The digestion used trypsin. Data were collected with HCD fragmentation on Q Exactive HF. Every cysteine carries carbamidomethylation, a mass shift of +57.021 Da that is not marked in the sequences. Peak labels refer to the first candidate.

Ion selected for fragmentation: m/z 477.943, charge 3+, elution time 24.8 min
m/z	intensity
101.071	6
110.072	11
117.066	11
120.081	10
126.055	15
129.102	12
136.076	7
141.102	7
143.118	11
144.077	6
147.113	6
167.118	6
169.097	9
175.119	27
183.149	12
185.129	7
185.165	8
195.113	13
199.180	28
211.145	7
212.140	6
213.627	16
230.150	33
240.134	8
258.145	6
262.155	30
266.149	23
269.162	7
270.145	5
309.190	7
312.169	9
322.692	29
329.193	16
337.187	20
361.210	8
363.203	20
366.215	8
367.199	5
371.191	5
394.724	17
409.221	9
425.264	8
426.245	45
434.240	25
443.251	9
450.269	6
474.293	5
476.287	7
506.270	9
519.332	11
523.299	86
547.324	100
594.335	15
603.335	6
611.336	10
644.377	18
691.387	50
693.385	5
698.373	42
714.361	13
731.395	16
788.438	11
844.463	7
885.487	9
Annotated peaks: 175.12 (y1) | 266.15 (y4^2) | 788.44 (y7) | 394.72 (y7^2) | 644.38 (b5) | 322.69 (b5^2) | 101.07 (a1) | 120.08 (Imm-F)
Candidate: QRFVLISGDQLR [very low]; alternatively KVTEVSAELATILG with an M+1 precursor [very low]
More than one sequence is compatible with the scan.